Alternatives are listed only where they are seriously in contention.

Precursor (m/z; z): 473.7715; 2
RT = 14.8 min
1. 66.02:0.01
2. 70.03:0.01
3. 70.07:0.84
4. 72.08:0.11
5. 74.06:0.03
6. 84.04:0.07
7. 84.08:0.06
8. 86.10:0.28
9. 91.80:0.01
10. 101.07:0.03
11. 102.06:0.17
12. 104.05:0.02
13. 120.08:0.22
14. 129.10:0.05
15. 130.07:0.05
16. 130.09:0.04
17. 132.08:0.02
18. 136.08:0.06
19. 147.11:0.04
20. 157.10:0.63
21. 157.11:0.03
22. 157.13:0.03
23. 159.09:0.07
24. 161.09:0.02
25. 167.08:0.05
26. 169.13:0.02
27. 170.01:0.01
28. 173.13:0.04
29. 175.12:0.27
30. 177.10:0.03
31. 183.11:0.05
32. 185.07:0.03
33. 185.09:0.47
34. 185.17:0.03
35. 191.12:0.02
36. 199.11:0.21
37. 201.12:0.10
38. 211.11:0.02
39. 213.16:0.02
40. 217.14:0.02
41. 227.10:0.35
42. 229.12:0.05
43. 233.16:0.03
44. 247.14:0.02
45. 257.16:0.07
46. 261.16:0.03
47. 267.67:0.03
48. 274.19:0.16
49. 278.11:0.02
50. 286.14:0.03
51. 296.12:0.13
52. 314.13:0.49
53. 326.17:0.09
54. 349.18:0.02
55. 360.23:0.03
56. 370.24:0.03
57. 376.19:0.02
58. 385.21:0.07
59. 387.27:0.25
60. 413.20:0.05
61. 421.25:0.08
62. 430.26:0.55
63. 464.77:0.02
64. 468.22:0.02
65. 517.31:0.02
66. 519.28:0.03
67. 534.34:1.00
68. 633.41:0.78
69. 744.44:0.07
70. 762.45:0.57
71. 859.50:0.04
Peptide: SPEVFLVR (0.99)
Modifications: none; Molecular formula: C44H71N11O12; Theoretical neutral mass: 945.5284 Da; Intensity explained: 91%; Cleavages seen: 7 of 7; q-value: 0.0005; Measured neutral mass: 945.528 Da
Fragment matches:
- immonium P, 70.07
- immonium V, 72.08
- immonium E-H2O, 84.04
- immonium L/I, 86.10
- immonium E, 102.06
- immonium F, 120.08
- a2+, 157.10
- b2-H2O+, 167.08
- y1+, 175.12
- b2+, 185.09
- LV-CO internal, 185.17
- PE-CO internal, 199.11
- EV-CO internal, 201.12
- EV-H2O internal, 211.11
- LV internal, 213.16
- PE internal, 227.10
- EV internal, 229.12
- FL-CO internal, 233.16
- VF internal, 247.14
- y2-NH3+, 257.16
- FL internal, 261.16
- y4++, 267.67
- y2+, 274.19
- a3+, 286.14
- b3-H2O+, 296.12
- b3+, 314.13
- PEV internal, 326.17
- VFL internal, 360.23
- y3-NH3+, 370.24
- EVF internal, 376.19
- a4+, 385.21
- y3+, 387.27
- b4+, 413.20
- y7-H2O++, 421.25
- y7++, 430.26
- p-H2O++, 464.77
- y4-NH3+, 517.31
- y4+, 534.34
- y5+, 633.41
- y6-H2O+, 744.44
- y6+, 762.45
- y7+, 859.50

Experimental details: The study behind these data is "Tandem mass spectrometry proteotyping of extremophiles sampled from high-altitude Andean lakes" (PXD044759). Recorded for this sample: organism: unclassified Chromatiaceae bacterium; strain: isolate SS13; material: cells. Peptides were produced with trypsin as the protease. The data come from Q Exactive HF.